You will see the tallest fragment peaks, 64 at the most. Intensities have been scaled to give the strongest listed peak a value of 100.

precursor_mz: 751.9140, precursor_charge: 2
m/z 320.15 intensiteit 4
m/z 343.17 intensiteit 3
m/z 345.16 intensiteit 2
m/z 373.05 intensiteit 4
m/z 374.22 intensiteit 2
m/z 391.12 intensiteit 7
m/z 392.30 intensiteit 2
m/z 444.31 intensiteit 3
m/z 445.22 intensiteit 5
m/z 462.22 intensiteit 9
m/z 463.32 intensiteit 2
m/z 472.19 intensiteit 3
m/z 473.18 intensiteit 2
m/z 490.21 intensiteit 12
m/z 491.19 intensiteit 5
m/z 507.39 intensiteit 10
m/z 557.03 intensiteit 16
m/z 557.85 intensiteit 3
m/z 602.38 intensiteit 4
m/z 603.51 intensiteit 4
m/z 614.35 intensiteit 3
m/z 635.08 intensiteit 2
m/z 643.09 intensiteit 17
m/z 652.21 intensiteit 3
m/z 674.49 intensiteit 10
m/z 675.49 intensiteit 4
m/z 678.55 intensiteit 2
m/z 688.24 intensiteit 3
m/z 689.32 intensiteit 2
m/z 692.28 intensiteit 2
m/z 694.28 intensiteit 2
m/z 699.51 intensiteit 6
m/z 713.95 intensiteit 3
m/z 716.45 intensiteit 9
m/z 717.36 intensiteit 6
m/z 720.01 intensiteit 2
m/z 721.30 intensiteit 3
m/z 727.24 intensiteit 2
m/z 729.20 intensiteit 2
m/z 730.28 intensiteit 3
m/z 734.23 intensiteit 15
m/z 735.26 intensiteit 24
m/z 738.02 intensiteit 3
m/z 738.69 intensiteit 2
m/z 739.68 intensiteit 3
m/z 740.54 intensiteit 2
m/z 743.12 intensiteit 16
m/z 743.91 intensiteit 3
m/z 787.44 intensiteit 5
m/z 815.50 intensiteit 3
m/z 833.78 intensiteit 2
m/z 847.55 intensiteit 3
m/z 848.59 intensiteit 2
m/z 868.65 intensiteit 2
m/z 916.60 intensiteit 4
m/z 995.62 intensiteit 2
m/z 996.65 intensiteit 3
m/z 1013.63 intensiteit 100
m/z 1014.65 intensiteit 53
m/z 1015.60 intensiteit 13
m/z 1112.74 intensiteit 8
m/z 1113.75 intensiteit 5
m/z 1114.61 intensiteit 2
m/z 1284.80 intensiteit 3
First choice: AFGDVPEIANTLKK (confidence 99%)
Mods: none | Error: -0.4 ppm | Neutral mass: 1501.813 Da | Order not fixed by the main ion series: A1-F2, G3-D4, A9-K14
What each peak is: 391.12: b4, 392.30: b4+i, 462.22: a5, 472.19: b5-18, 490.21: b5, 491.19: b5+i, 507.39: y9^2, 557.03: y10^2, 643.09: y12^2, 674.49: y6, 675.49: y6+i, 716.45: b7, 743.12: p-18^2, 787.44: y7, 916.60: y8, 995.62: y9-18, 1013.63: y9, 1014.65: y9+i, 1112.74: y10, 1113.75: y10+i, 1284.80: y12

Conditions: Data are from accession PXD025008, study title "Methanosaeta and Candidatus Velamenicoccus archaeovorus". Experimental condition: run type: fraction series; organism: Methanosaeta and Candidatus Velamenicoccus archaeovorus (enrichment culture); material: cells; medium: methanogenic medium with limonene as carbon source; fraction: gel slice 02. Digestion was done with trypsin. Recorded with CID fragmentation (instrument: LTQ Orbitrap Velos). MS2 resolution: low (0.5 m/z tolerance).